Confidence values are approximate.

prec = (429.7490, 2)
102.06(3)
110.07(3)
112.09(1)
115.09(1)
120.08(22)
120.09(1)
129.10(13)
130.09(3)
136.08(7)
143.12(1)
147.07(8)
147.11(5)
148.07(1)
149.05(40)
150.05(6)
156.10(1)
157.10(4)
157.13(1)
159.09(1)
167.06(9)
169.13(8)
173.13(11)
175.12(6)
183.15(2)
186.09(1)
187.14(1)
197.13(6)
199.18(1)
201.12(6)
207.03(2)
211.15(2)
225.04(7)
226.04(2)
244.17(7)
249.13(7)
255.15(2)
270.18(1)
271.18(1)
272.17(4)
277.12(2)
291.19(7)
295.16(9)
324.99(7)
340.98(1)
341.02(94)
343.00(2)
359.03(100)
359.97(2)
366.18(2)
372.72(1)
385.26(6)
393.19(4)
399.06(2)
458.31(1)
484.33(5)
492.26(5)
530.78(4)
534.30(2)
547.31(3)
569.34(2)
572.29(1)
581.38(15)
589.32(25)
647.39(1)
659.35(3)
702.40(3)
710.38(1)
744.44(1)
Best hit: GVLPVSMR (0.90)
Modified residues: none
Chemical formula: C37H67N11O10S
Monoisotopic mass: 857.4793 Da
Share of listed intensity explained: 14%
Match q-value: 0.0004
Source protein: Tricarboxylate transport protein (CTP1, P38152)
Protein's organism: Saccharomyces cerevisiae
Precursor neutral mass: 857.483 Da
Peak assignments:
  589.32 y5
  129.10 a2
  295.16 y5++
  175.12 y1
  492.26 y4
  393.19 y3
  157.10 b2
  702.40 y6
  270.18 b3
  572.29 y5-NH3
  112.09 immonium R-NH3

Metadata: The sample was prepared from Saccharomyces cerevisiae. Recorded for this sample: material: mitochondria; genotype: fmp40 deletion; method: Orbitrap Exploris 480, DDA positive mode. Digested with trypsin. Fragmentation was done with HCD.